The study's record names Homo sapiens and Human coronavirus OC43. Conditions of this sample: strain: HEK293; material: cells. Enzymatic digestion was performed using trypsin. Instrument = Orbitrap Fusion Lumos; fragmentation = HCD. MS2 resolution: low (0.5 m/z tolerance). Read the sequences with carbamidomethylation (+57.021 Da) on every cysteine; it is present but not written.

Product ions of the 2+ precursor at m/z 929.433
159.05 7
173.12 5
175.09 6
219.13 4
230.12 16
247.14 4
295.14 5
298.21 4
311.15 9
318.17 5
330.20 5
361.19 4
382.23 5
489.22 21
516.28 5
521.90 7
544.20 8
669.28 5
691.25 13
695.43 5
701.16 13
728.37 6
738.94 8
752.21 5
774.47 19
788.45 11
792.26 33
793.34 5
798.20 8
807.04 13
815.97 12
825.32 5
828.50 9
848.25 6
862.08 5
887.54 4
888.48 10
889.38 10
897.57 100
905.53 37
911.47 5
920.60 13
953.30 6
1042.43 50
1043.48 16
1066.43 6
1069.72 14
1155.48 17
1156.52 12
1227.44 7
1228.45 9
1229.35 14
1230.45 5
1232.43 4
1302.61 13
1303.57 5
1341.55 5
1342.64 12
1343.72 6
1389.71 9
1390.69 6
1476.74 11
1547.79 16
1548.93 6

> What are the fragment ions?
175.09 y1 | 361.19 y2 | 489.22 y3 | 691.25 y5 | 792.26 y6 | 905.53 y7 | 1042.43 y8 | 521.90 y8 2+ | 1155.48 y9 | 1302.61 y10 | 1389.71 y11 | 695.43 y11 2+ | 1476.74 y12 | 738.94 y12 2+ | 1547.79 y13 | 774.47 y13 2+ | 311.15 b2 | 382.23 b3 | 953.30 b8 | 1066.43 b9 | 887.54 y7-H2O | 888.48 y7-NH3 | 798.20 b7-H2O | 1341.55 a12 | 920.60 p-H2O 2+ | 159.05 Imm-W | 793.34 y6 13C | 1043.48 y8 13C | 1156.52 y9 13C | 1303.57 y10 13C | 1390.69 y11 13C | 1548.93 y13 13C

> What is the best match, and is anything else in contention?
YM(ox)ASSFLHLTSDQWR [99%]

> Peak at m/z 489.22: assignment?
What appears at m/z 489.22 is y3, namely the last 3 residues (QWR), charge 1+.

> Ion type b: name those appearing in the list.
b2, b3, b8 and b9.

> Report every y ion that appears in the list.
y1, y2, y3, y5, y6, y7, y8, y9, y10, y11, y12 and y13.